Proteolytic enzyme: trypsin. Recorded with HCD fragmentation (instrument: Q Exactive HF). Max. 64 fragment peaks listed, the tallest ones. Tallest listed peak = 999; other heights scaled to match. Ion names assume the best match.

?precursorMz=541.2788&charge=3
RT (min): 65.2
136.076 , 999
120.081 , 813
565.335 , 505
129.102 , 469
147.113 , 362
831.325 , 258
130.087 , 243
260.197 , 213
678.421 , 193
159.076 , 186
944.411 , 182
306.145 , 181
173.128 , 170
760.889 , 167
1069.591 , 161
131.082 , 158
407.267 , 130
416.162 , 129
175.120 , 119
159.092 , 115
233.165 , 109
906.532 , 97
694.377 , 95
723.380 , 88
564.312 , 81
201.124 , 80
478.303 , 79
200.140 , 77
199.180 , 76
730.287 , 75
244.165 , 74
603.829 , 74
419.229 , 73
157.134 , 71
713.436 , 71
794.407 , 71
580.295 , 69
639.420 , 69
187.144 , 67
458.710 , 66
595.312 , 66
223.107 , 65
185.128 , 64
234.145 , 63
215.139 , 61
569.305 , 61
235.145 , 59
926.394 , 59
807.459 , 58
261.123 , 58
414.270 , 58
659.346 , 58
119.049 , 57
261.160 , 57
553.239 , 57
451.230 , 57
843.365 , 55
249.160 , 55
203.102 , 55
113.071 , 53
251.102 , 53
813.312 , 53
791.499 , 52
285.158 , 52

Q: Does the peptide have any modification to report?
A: No.

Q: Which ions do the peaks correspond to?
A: 120.081 is imm F; 129.102 is y1-18; 130.087 is y1-17; 131.082 is a2; 136.076 is imm Y; 147.113 is y1; 159.076 is b2; 173.128 is internal-IS-28; 201.124 is internal-IS; 233.165 is internal-FI-28; 260.197 is y2; 261.160 is internal-FI; 306.145 is internal-SAF; 407.267 is y3; 416.162 is b7^2; 419.229 is internal-ISAF; 478.303 is y4; 553.239 is b5; 565.335 is y5; 595.312 is y10-17^2; 603.829 is y10^2; 659.346 is y11-17^2; 678.421 is y6; 723.380 is y12-18^2; 760.889 is y13^2; 791.499 is y7; 813.312 is b7-18; 831.325 is b7; 906.532 is y8; 926.394 is b8-18; 944.411 is b8; 1069.591 is y9

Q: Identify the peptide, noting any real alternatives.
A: TGEQHYDIISAFIK
Assignment confidence: high

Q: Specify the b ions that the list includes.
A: b2, b5, b7 and b8.

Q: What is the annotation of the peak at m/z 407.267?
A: m/z 407.267 corresponds to y3, i.e. the last 3 residues (FIK), charge 1+.

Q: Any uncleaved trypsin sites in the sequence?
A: None.

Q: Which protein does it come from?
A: Replication-associated recombination protein A (CJ263_03680, A0A223V289, Maribacter cobaltidurans), residues 236 to 249; the same sequence is also encoded elsewhere (other genes: 1).